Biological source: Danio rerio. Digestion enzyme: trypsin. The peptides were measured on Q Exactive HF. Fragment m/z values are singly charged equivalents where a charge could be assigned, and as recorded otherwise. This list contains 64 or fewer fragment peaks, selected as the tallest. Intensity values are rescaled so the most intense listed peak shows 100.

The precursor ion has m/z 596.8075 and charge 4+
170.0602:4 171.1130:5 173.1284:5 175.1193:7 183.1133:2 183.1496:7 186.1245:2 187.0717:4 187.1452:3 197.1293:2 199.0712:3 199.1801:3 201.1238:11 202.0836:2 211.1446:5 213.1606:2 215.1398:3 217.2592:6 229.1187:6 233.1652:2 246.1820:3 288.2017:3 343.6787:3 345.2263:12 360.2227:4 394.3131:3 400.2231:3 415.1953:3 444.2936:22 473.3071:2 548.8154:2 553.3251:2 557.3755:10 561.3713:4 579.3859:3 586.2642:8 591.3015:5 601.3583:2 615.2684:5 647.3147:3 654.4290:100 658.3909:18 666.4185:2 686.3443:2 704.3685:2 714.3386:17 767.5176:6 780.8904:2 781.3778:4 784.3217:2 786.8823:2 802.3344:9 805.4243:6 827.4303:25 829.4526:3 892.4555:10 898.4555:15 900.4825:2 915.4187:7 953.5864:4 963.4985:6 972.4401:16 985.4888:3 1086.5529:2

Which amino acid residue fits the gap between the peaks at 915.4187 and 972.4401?
That is a gap of 57.0214, so it matches glycine (G) (residue mass 57.0215).

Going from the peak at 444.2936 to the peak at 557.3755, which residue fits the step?
A residue mass of 113.0841, that of leucine or isoleucine (L/I), matches the observed gap of 113.0819.

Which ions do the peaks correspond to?
- y1 +R, 175.12
- y2 +I, 288.20
- y3 +G, 345.23
- y4 +V, 444.29
- y5 +L, 557.38
- y6 +P, 654.43
- y7 +L, 767.52
- y9 +GE, 953.59
- b5, 586.26
- b7 +SE, 802.33
- b8 +L, 915.42
- b9 +G, 972.44
- b7-H2O, 784.32
- internal LG, 171.11
- internal LP-CO, 183.15
- internal GE, 187.07
- internal LD-CO, 201.12
- internal LP, 211.14
- internal LV, 213.16
- internal LD, 229.12

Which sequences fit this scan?
FSHDVSELGLDGSSGELPLVGIR
Estimated confidence: 99%

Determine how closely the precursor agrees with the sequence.
Expected m/z 596.8078; deviation -0.4 ppm.